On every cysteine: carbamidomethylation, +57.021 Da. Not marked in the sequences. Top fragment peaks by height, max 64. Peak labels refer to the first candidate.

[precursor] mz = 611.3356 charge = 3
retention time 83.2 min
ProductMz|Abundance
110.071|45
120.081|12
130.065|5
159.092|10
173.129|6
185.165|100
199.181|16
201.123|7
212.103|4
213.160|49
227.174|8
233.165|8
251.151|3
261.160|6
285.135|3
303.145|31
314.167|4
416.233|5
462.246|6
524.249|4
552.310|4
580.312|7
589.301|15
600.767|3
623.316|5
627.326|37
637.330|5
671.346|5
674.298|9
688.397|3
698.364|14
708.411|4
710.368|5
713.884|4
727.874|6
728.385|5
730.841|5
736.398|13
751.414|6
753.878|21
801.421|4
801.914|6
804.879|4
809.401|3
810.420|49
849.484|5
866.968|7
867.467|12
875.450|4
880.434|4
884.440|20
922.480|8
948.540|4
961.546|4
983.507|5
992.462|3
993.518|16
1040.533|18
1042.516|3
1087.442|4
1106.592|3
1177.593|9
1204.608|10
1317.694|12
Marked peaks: 303.145: y2 +HF; 416.233: y3 +L; 627.326: y5 +PN; 314.167: y5^2; 698.364: y6 +A; 884.440: y7 +W; 983.507: y8 +V; 1040.533: y9 +G; 1177.593: y10 +H; 589.301: y10^2; 710.368: y12^2 +LE; 753.878: y13^2 +S; 810.420: y14^2 +L; 866.968: y15^2 +L; 213.160: b2 +VL; 849.484: b8; 285.135: y2-H2O; 801.421: y14-H2O^2; 801.914: y14-NH3^2; 185.165: a2; 173.129: int. LS-CO; 199.181: int. LL-CO; 201.123: int. LS; 212.103: int. PN; 227.174: int. LL; 251.151: int. LH; 462.246: int. PNLH; 110.071: immonium H; 120.081: immonium F; 159.092: immonium W; 867.467: y15^2 13C
Putative IDs:
* VLLSLEHGVWAPNLHF	high, 99%
Calculated monoisotopic mass: 1830.9781 Da
Matched intensity: 74%
Bonds covered: 12 of 15
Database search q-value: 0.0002
Protein's organism: Mus musculus
Measured neutral mass: 1830.985 Da
Termini: one end was not made by the enzyme
Order not fixed by the main ion series: L5-E6, P12-N13, H15-F16

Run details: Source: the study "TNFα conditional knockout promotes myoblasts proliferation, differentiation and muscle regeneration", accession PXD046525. Organism of origin: Mus musculus. The sample: material: primary myoblasts; genotype: floxed control (Tnf flox); time: 2 days differentiation; extract: cytoplasmic protein fraction. Digestion: trypsin. Spectra were acquired by HCD fragmentation; the instrument was Orbitrap Exploris 480.